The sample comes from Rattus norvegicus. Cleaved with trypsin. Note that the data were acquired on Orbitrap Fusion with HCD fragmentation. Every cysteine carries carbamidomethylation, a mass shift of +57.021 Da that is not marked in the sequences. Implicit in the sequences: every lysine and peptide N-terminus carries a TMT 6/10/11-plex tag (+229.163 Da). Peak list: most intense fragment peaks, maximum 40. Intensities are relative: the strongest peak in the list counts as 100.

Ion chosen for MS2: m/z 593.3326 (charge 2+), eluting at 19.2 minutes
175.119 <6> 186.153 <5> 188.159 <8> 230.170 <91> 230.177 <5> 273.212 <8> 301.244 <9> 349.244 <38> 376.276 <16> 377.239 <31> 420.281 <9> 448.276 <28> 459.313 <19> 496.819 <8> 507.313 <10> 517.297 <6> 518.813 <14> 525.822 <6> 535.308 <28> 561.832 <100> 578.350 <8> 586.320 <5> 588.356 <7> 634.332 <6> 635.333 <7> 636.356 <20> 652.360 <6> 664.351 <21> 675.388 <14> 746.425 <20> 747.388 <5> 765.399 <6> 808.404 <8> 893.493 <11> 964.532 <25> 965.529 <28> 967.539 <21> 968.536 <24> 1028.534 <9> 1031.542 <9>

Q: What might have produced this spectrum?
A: FASPPGPQR
Assignment confidence: 0.99

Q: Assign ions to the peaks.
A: 230.170: cleaved tag; 349.244: a1; 377.239: b1; 448.276: b2; 535.308: b3; 507.313: a3; 420.281: a2; 517.297: b3-H2O; 634.332: y6-NH3; 175.119: y1

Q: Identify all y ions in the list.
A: y1.